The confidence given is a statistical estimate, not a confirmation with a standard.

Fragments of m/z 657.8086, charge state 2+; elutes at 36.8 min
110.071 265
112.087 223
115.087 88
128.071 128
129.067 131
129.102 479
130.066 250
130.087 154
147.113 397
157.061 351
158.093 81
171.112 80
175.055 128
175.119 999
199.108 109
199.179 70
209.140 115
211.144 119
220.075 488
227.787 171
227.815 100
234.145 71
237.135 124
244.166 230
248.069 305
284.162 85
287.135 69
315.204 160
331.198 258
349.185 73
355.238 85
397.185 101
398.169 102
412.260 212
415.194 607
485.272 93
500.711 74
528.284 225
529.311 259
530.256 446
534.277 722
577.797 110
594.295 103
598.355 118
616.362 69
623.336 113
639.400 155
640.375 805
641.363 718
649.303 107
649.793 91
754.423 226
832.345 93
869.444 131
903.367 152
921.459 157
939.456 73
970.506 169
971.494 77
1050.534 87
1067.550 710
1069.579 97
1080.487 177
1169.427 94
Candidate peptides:
1. C(cam)SPTDDRAPPAK (confident)
Elemental formula: C53H87N17O20S
Error: -0.6 ppm
Cleavages seen: 9 of 11
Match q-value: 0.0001
Neutral mass: 1313.603 Da
Residues the ladder does not order: R7-A8, P10-A11
Assignments:
112.087  immonium R-17
129.102  y1-18
130.087  y1-17
147.113  y1
220.075  a2
248.069  b2
315.204  y3
412.260  y4
500.711  b9^2
534.277  y10^2
577.797  y11^2
639.400  y6
649.303  precursor-17^2
754.423  y7
869.444  y8
903.367  b8
970.506  y9
1050.534  y10-17
1067.550  y10

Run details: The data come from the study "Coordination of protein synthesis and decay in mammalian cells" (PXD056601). Species: Mus musculus. The proteins had been digested by trypsin. Fragmentation by HCD; spectra measured on Orbitrap Exploris 480.